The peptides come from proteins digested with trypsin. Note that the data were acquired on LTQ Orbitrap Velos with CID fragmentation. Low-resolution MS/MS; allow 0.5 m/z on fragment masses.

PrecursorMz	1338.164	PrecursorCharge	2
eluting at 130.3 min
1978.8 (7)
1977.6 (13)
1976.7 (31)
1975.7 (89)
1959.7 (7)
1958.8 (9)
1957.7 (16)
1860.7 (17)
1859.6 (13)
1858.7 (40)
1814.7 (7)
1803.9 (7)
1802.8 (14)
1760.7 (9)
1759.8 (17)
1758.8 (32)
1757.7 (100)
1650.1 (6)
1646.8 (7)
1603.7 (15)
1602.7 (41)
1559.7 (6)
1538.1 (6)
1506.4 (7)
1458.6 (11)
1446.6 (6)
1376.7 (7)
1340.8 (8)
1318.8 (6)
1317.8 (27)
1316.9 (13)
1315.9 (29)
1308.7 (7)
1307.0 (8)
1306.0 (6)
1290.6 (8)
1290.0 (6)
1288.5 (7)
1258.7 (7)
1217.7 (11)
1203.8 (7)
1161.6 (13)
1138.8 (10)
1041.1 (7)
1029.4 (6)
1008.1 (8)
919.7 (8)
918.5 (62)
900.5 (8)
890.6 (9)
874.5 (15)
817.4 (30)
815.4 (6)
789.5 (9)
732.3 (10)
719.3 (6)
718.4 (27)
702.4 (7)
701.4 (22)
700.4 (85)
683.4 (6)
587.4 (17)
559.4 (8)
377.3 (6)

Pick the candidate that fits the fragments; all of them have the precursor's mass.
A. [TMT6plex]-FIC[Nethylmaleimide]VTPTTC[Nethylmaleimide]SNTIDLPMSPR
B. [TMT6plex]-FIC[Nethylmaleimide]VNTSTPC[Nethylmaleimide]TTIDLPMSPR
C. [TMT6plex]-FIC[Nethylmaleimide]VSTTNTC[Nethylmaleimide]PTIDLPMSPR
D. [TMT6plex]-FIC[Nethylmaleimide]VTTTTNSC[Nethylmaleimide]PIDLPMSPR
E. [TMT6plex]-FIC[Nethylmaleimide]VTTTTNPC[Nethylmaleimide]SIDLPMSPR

Candidate A, [TMT6plex]-FIC[Nethylmaleimide]VTPTTC[Nethylmaleimide]SNTIDLPMSPR. The matched b and y ions number 17 for A, 13 for B, 12 for C, 13 for D and 13 for E.

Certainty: 99%
Assignments:
377.3 → b1
587.4 → y5
683.4 → y6-NH3
700.4 → y6
701.4 → y6 iso1
718.4 → b3
719.3 → b3 iso1
789.5 → a4
815.4 → y7
817.4 → b4
890.6 → a5
900.5 → b5-H2O
918.5 → b5
1029.4 → y9
1217.7 → b8
1458.6 → y12
1559.7 → y13
1646.8 → b11
1757.7 → y15
1758.8 → y15 iso1
1858.7 → y16
1859.6 → y16 iso1
1860.7 → b13
1957.7 → y17
1958.8 → y17 iso1
1975.7 → b14
1976.7 → b14 iso1